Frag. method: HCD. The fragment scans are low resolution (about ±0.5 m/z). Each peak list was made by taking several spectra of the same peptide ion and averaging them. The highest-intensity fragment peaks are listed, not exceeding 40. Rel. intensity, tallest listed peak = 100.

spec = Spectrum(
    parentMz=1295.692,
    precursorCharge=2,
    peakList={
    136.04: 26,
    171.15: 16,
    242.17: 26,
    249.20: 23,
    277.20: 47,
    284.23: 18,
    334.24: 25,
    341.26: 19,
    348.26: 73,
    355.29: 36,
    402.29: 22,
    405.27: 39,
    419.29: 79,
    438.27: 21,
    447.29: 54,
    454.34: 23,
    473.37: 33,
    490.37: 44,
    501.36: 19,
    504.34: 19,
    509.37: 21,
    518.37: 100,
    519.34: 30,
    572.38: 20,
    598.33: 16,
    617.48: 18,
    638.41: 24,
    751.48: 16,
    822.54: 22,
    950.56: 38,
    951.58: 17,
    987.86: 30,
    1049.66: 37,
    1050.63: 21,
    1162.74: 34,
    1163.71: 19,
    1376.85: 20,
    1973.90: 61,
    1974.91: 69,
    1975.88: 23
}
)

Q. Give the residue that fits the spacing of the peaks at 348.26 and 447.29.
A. Peak-to-peak difference 99.03; matches valine (V), residue mass 99.07.

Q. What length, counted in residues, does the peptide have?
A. Peptide length = 25 residues.

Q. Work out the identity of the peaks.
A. 438.27 = y4 | 509.37 = y5 | 638.41 = y6 | 751.48 = y7 | 822.54 = y8 | 950.56 = y9 | 1049.66 = y10 | 1162.74 = y11 | 1376.85 = y13 | 1973.90 = y19 | 987.86 = y19²⁺ | 277.20 = b2 | 348.26 = b3 | 447.29 = b4 | 518.37 = b5 | 617.48 = b6 | 501.36 = b5-NH3 | 249.20 = a2 | 419.29 = a4 | 490.37 = a5 | 519.34 = b5 M+1 | 951.58 = y9 M+1 | 1050.63 = y10 M+1 | 1163.71 = y11 M+1 | 1974.91 = y19 M+1

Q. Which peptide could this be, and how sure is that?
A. YLAVAVPDEGAQTLLVQAIEAFGSK
Probability correct: 0.99

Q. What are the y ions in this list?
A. y4, y5, y6, y7, y8, y9, y10, y11, y13 and y19.

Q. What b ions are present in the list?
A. b2, b3, b4, b5 and b6.

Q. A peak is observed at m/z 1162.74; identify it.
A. Peak m/z 1162.74 -> y11: the last 11 residues (LVQAIEAFGSK), charge 1+.